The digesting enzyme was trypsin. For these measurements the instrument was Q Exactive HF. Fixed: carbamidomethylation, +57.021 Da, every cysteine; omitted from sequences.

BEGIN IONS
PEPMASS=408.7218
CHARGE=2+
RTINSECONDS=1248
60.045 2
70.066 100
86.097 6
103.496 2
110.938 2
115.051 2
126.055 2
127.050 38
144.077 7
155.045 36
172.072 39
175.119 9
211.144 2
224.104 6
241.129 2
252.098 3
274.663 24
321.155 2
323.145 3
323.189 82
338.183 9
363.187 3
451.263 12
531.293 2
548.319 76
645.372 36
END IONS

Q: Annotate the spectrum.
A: {"175.12": "y1", "338.18": "y2", "451.26": "y3", "548.32": "y4", "274.66": "y4^2+", "645.37": "y5", "323.19": "y5^2+", "172.07": "b2", "321.16": "y2-17", "531.29": "y4-17", "155.05": "b2-17", "252.10": "b3-17", "144.08": "a2", "241.13": "a3", "211.14": "internal PI", "70.07": "imm P", "86.10": "imm L/I"}

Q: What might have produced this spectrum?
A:
1) GNPPIYR [0.99]

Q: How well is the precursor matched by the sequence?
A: The calculated value is m/z 408.7218, and the resulting error is +0.1 ppm.

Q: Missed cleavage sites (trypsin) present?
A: No site was missed.